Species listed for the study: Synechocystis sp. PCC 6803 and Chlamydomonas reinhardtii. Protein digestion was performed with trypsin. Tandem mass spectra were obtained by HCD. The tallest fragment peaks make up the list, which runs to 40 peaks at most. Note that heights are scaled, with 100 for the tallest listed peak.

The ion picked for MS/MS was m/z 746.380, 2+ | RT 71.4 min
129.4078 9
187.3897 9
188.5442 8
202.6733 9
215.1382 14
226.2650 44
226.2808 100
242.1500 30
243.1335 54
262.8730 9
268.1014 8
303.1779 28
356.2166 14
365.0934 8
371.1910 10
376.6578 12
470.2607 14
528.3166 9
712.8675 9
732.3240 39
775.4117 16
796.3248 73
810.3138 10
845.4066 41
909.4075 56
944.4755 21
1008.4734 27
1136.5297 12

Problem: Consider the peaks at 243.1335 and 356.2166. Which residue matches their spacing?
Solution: Between the peaks lies a gap of 113.0831, matching leucine or isoleucine (L/I), for which the residue mass is 113.0841.

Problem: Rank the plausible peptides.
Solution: LELQVLGSSM(+15.99)DQR
P(correct): 0.99

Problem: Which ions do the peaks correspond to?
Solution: 215.1382 is a_2, 242.1500 is internal LQ, 243.1335 is b_2, 303.1779 is y_2, 356.2166 is b_3, 371.1910 is internal ELQ, 470.2607 is internal ELQV, 732.3240 is y_7-CH4SO, 796.3248 is y_7, 845.4066 is y_8-CH4SO, 909.4075 is y_8, 944.4755 is y_9-CH4SO, 1008.4734 is y_9, 1136.5297 is y_10

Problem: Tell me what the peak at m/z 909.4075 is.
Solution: m/z 909.4075 corresponds to y_8, i.e. the last 8 residues (LGSSMDQR), charge 1+.

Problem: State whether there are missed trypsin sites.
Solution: No, none.

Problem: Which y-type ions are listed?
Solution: y2, y7, y8, y9 and y10.